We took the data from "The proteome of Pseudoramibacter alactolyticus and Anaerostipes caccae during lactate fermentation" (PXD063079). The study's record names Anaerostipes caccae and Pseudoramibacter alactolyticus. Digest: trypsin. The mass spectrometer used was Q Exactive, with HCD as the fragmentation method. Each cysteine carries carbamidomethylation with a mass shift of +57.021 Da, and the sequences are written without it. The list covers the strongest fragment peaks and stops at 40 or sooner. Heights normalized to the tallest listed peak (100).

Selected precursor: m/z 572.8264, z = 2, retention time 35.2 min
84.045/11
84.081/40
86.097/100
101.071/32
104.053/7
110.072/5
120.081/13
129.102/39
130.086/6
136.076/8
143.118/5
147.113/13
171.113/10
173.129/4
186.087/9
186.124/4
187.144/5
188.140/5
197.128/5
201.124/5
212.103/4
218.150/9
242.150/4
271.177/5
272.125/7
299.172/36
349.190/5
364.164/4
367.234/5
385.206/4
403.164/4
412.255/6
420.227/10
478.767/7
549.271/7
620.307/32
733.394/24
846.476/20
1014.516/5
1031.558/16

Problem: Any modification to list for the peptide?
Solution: None to report.

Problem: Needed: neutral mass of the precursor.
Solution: The value is 1143.638 Da, the product of (m/z − 1.00728) and 2.

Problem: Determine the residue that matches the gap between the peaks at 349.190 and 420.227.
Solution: A gap of 71.037 fits alanine (A), residue mass 71.037.

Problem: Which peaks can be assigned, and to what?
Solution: [(86.097, "L/I immonium"), (84.081, "K-NH3 immonium"), (129.102, "y1-H2O+"), (299.172, "b3+"), (101.071, "Q immonium"), (620.307, "y6+"), (733.394, "y7+"), (846.476, "y8+"), (1031.558, "y10+"), (147.113, "y1+"), (84.045, "E-H2O immonium"), (420.227, "y4+"), (171.113, "b2+"), (218.150, "y2+"), (186.087, "internal GQ"), (478.767, "y9-H2O++"), (549.271, "y5+"), (272.125, "internal AEA"), (104.053, "M immonium"), (130.086, "y1-NH3+"), (412.255, "b4+"), (143.118, "a2+"), (271.177, "a3+"), (201.124, "y2-NH3+"), (349.190, "y3+"), (242.150, "internal QL"), (403.164, "internal AEAM"), (385.206, "internal IAEA")]

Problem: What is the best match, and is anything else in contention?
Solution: IGQLIAEAMAK, probability 99%

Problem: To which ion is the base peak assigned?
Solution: The annotation at m/z 86.097 is L/I immonium, which stands for the immonium ion of leucine or isoleucine.

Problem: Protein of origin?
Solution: Chaperonin GroEL (groL, E6MF26, Pseudoramibacter alactolyticus), residues 156 to 166.